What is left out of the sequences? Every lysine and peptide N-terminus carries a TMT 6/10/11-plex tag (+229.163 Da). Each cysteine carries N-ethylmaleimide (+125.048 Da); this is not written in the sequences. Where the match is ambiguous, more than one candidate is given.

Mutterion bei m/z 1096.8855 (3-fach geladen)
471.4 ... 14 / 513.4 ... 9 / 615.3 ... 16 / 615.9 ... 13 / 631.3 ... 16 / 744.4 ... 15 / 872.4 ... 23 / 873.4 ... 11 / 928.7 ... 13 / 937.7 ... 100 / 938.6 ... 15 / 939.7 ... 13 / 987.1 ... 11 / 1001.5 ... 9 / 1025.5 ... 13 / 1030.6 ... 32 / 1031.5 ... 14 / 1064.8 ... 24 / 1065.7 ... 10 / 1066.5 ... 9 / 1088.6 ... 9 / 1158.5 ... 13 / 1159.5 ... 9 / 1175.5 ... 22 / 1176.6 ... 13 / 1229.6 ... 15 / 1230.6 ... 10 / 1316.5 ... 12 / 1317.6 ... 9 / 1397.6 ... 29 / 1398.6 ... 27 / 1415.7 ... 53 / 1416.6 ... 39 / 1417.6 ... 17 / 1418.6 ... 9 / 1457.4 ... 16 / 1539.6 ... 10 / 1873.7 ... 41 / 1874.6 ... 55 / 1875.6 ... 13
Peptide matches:
  MVGGGLQSAQASVPTEEELSSTEEEHK | 99%
Modified residues: only the fixed ones
Chemical formula: C132[13C]8H228N34[15N]2O52S
Mass error: +3.5 ppm
Intensity explained: 80%
Taxon: Mus musculus
Neutral mass: 3287.635 Da
Order not shown by the fragments: M1-G5, S8-Q10, P14-E17, E18-L19, T22-E25
Peak labels:
ion	m/z
y14^2+	937.7
y14 isotope	1874.6
b13	1415.7
y14	1873.7
b13 isotope	1416.6
y16^2+	1030.6
b13-18	1397.6
b13-18 isotope	1398.6
b7	872.4
y8	1175.5
y10	1417.6
b11^2+	615.3
b5	631.3
b26^2+	1457.4
b11	1229.6
b6	744.4
y8 isotope	1176.6
b10	1158.5
b12	1316.5
y15^2+	987.1
b7 isotope	873.4
b11 isotope	1230.6
b12 isotope	1317.6
b10 isotope	1159.5
y2	513.4
y6	1001.5
y10 isotope	1418.6
y7	1088.6

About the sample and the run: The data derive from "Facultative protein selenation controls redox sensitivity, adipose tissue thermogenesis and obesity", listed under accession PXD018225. organism=Mus musculus. Proteins were cut into peptides with trypsin. MS instrument: LTQ Orbitrap Velos | fragmentation: CID. MS2 resolution: low (0.5 m/z tolerance).